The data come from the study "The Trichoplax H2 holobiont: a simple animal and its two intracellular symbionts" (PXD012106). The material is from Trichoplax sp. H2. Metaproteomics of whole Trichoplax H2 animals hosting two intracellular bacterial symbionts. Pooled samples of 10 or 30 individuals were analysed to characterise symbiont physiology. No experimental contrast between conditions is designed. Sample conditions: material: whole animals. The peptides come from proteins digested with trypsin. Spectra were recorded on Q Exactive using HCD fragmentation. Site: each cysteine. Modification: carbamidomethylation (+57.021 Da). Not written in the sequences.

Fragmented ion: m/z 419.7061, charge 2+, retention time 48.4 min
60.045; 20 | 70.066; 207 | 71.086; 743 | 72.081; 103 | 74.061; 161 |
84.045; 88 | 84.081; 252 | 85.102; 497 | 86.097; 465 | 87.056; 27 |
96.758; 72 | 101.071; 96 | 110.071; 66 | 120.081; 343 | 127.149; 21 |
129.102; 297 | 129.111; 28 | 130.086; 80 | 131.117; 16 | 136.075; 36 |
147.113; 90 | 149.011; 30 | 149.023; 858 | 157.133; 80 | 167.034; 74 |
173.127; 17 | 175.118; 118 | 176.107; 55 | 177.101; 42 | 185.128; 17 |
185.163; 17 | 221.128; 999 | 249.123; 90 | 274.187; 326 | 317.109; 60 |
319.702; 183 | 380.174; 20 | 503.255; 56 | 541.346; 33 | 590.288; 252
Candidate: TFSNDVR
Conf.: good, 95%
Mods: none | Molecular formula: C35H55N11O13 | Calculated monoisotopic mass: 837.3981 Da | Mass error: -0.5 ppm | Matched intensity: 36% | Source protein: Importin N-terminal domain-containing protein (TRIADDRAFT_54185, B3RRC4) | Location: 75-81 | Precursor neutral mass: 837.398 Da | Order not fixed by the main ion series: T1-F2, N4-D5
Peaks accounted for:
175.118 y1
274.187 y2
503.255 y4
590.288 y5
249.123 b2
74.061 a1
221.128 a2
317.109 internal-SND
60.045 imm(S)
72.081 imm(V)
87.056 imm(N)
120.081 imm(F)